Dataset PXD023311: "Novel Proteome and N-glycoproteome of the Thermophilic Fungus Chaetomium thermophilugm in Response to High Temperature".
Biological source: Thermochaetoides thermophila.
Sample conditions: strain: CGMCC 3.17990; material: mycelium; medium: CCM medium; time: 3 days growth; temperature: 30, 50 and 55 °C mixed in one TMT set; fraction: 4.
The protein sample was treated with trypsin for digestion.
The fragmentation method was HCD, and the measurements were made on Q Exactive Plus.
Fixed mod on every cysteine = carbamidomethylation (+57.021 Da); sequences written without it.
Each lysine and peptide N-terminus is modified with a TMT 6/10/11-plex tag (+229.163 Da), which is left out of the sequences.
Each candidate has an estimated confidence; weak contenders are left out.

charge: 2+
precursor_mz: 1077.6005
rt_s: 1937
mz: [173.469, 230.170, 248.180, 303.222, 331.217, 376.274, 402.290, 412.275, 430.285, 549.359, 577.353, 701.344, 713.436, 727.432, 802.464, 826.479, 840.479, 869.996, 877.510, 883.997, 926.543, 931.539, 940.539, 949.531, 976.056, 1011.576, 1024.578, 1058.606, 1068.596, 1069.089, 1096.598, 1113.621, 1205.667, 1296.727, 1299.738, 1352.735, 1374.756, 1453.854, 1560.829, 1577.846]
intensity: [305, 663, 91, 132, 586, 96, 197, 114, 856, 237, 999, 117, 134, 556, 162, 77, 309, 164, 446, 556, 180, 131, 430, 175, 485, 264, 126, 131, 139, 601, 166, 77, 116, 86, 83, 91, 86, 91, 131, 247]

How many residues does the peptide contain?
15 amino acid residues.

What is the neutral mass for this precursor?
2153.186 Da, i.e. (m/z − 1.00728) × 2.

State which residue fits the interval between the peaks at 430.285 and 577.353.
The gap equals 147.068 and corresponds to phenylalanine (F), which has a residue mass of 147.068.

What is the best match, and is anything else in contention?
TVFPQFFKPESIAAN
Match confidence: secure
Other candidates: n/a

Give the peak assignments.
{"y7": 701.344, "y8": 1058.606, "y9": 1205.667, "y10": 1352.735, "y12": 1577.846, "b1": 331.217, "b2": 430.285, "b3": 577.353, "b5": 802.464, "b6": 949.531, "b7": 1096.598, "b8": 1453.854, "b8²⁺": 727.432, "b10²⁺": 840.479, "b11²⁺": 883.997, "b12²⁺": 940.539, "b13²⁺": 976.056, "b14²⁺": 1011.576, "y12-NH3": 1560.829, "b2-H2O": 412.275, "a1": 303.222, "a2": 402.290, "a3": 549.359, "parent-H2O²⁺": 1068.596, "parent-NH3²⁺": 1069.089, "int PQFFK": 877.510, "intact tag": 230.170}

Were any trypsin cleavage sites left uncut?
Zero.

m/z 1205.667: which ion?
The ion observed at m/z 1205.667 is y9. It represents the last 9 residues (FKPESIAAN), charge 1+.